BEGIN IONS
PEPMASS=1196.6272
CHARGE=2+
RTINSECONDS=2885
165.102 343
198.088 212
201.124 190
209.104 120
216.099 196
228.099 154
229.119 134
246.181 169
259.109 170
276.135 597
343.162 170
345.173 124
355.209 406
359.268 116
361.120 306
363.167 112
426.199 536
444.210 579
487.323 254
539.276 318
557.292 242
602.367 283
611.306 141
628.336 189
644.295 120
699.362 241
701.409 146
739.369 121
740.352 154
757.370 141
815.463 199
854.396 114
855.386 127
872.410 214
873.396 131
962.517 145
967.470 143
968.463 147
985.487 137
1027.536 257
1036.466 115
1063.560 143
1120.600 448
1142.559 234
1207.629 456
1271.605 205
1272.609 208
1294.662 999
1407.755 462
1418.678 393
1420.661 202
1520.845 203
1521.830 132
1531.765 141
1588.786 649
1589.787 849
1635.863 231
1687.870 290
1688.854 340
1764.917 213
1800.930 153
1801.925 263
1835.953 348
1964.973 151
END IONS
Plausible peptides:
1) DLNTLAEDLLSSGTFNVDQIVK [90%]
Mods: none; Chemical formula: C104H170N26O38; Theoretical neutral mass: 2391.2169 Da; Intensity explained: 55%; Cleavages seen: 18 of 21
Annotated peaks:
internal NT-H2O 198.088
a2 201.124
internal NT 216.099
b2 229.119
y2 246.181
b3 343.162
y3 359.268
internal TFN 363.167
b4-H2O 426.199
b4 444.210
y4 487.323
b5-H2O 539.276
b5 557.292
b6-NH3 611.306
b6 628.336
y6 701.409
b7-H2O 739.369
b7-NH3 740.352
b7 757.370
y7 815.463
b8-H2O 854.396
b8-NH3 855.386
b8 872.410
y8 962.517
b9-H2O 967.470
b9-NH3 968.463
b9 985.487
y9 1063.560
y10 1120.600
y11 1207.629
b12 1272.609
y12 1294.662
y13 1407.755
y14 1520.845
y15 1635.863
y16 1764.917
y17 1835.953

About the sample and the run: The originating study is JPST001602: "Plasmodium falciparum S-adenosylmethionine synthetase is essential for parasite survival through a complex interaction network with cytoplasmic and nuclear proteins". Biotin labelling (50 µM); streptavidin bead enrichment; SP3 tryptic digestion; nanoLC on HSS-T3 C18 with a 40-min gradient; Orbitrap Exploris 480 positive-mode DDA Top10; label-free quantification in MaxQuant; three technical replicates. Experimental condition: organism: Plasmodium falciparum; strain: NF54; extract: streptavidin pull-down of biotinylated proteins; method: nanoLC-MS/MS Orbitrap Exploris 480 DDA positive mode. The protease used was trypsin. Method used for fragmentation: HCD.